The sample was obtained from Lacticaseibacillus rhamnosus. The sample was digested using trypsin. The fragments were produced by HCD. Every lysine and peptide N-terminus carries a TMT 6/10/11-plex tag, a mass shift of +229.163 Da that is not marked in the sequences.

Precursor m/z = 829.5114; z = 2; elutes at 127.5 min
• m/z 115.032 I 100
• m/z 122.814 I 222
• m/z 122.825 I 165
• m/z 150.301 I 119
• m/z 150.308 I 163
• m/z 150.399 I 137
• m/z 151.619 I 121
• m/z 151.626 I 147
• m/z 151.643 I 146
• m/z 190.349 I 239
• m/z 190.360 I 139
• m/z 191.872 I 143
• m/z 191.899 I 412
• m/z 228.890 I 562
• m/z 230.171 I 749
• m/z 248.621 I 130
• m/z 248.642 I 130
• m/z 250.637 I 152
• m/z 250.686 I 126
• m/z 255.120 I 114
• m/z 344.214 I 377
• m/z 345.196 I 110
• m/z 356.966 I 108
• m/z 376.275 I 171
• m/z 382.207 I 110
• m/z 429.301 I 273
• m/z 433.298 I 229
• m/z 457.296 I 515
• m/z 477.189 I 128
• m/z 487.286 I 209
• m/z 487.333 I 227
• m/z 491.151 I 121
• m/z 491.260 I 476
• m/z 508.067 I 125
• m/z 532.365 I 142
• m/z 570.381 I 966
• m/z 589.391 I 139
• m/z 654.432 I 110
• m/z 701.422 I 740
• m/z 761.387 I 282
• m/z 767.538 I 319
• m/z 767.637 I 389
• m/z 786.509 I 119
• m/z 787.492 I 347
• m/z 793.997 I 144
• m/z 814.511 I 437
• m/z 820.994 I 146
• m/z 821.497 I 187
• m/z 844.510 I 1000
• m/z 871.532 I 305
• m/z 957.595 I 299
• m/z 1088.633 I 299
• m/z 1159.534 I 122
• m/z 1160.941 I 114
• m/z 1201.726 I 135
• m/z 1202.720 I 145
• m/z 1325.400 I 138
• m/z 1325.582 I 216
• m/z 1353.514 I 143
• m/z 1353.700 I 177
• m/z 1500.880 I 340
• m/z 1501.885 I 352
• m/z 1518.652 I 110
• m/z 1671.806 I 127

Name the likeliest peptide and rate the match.
NLLMIGPTGVGK
Confidence in the match: firm

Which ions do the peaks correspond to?
376.275 (y1); 433.298 (y2); 532.365 (y3); 589.391 (y4); 787.492 (y6); 844.510 (y7); 957.595 (y8); 1088.633 (y9); 1201.726 (y10); 344.214 (b1); 457.296 (b2); 570.381 (b3); 701.422 (b4); 814.511 (b5); 871.532 (b6); 429.301 (a2); 786.509 (a5); 820.994 (parent-NH3 2+); 230.171 (intact tag); 821.497 (parent-NH3 2+ isotope); 1202.720 (y10 isotope)